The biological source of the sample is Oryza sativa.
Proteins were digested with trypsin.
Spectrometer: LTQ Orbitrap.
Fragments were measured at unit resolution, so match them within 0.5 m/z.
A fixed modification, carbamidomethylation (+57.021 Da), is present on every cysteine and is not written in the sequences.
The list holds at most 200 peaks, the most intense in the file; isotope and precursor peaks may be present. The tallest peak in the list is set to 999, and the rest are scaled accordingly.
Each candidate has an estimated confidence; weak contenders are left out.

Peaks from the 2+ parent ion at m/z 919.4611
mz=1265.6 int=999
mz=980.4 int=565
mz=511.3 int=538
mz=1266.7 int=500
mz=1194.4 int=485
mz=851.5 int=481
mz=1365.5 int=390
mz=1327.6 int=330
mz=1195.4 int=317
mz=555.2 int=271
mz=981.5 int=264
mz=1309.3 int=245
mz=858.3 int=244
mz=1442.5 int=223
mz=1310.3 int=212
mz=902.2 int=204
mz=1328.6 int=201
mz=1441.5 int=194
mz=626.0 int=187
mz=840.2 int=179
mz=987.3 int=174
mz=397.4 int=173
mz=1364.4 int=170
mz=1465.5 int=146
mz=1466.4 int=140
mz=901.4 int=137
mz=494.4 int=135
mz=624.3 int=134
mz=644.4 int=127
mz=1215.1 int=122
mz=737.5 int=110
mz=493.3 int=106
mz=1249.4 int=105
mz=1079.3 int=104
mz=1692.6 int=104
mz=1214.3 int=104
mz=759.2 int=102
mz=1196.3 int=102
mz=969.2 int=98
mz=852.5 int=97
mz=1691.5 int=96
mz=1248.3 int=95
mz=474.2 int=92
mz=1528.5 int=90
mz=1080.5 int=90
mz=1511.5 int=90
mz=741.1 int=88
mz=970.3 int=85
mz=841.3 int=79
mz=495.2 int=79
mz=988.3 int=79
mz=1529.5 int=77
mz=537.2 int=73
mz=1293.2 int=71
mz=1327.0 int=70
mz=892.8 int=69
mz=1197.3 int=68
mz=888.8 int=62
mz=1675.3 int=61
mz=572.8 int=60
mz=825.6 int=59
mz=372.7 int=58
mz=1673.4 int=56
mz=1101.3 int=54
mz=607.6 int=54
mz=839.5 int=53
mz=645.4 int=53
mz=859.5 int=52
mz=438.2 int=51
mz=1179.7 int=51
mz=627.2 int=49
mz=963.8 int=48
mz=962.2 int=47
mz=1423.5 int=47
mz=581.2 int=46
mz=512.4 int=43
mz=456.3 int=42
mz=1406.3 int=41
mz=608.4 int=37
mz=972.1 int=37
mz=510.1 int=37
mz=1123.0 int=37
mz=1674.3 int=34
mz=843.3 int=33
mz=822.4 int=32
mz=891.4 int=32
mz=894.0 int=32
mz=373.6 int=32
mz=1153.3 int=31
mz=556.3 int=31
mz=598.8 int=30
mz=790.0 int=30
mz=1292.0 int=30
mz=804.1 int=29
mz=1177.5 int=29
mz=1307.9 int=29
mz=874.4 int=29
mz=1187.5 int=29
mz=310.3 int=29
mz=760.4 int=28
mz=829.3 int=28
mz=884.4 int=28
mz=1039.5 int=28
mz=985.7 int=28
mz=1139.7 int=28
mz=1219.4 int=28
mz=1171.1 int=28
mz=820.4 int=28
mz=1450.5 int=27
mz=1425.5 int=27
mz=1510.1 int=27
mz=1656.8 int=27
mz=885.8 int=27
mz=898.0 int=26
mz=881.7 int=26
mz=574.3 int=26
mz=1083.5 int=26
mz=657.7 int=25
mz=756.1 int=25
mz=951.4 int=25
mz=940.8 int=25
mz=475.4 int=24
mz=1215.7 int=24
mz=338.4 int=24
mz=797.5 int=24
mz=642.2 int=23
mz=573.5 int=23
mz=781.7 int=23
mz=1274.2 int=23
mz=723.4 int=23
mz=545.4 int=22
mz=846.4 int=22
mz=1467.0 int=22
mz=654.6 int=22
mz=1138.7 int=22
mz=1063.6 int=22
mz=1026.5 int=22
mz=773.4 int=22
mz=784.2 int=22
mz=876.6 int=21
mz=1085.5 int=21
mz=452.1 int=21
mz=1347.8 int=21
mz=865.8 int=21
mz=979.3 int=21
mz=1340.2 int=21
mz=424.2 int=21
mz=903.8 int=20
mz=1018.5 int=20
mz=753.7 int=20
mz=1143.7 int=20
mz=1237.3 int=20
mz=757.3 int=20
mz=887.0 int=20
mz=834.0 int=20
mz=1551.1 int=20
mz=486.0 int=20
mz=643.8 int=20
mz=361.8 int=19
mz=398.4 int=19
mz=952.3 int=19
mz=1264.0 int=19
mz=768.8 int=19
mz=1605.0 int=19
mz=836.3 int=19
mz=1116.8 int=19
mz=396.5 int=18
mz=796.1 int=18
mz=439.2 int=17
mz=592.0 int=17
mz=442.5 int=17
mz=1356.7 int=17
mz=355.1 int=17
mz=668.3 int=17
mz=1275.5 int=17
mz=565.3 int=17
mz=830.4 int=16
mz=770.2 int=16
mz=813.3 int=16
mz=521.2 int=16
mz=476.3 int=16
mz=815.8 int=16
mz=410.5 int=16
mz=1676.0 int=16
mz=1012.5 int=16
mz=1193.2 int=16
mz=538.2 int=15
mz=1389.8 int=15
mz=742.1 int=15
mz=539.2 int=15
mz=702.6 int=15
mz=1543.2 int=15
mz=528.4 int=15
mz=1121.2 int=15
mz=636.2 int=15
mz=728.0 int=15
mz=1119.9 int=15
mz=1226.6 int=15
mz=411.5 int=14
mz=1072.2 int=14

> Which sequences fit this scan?
SGDLTVADVENLLNSYK
Certainty: confident

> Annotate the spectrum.
y11 at 1265.6, y8 at 980.4, y4 at 511.3, y11 13C at 1266.7, y10 at 1194.4, y7 at 851.5, b13 at 1327.6, y10 13C at 1195.4, b6-H2O at 555.2, y8 13C at 981.5, b9 at 858.3, b13 13C at 1328.6, b14 at 1441.5, b9-H2O at 840.2, b10 at 987.3, y12 at 1364.4, y13 at 1465.5, y13 13C at 1466.4, y5 at 624.3, b7 at 644.4, y6 at 737.5, y9 at 1079.3, b16 13C at 1692.6, b12 at 1214.3, b8 at 759.2, b10-H2O at 969.2, y7 13C at 852.5, b16 at 1691.5, b5 at 474.2, b15 at 1528.5, b15-NH3 at 1511.5, b8-H2O at 741.1, b9-H2O 13C at 841.3, b10 13C at 988.3, b15 13C at 1529.5, b11 at 1101.3, b7 13C at 645.4, b14-H2O at 1423.5, y4 13C at 512.4, b6-H2O 13C at 556.3, b8 13C at 760.4, b11-H2O at 1083.5, b5 13C at 475.4, b8-H2O 13C at 742.1